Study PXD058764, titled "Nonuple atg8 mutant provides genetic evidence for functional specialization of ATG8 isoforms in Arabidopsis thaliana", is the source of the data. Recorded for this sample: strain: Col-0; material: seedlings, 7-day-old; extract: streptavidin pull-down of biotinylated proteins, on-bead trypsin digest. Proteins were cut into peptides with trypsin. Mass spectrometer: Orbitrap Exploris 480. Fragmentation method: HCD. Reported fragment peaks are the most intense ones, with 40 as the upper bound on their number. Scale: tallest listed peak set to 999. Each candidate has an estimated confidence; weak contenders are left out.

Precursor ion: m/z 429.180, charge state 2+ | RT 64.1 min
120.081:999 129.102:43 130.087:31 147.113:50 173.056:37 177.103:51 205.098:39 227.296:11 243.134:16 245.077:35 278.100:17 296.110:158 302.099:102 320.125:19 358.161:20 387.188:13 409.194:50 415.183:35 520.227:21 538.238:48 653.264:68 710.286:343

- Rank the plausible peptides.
  FGDELC[+45.9877]K, 0.99

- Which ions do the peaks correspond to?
    120.08 imm F
  710.29 y6
  296.11 y2
  302.10 internal-GDE
  653.26 y5
  177.10 a2
  409.19 y3
  147.11 y1
  538.24 y4
  129.10 y1-H2O
  205.10 b2
  173.06 internal-GD
  245.08 internal-DE
  415.18 internal-GDEL
  130.09 y1-NH3
  520.23 y4-H2O
  358.16 internal-DEL
  320.13 b3
  278.10 y2-H2O
  243.13 internal-EL

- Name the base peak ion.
  That peak, m/z 120.081, is imm F: the immonium ion of phenylalanine.

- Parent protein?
  Albumin (ALB, P02769, Bos taurus), residues 94 to 100.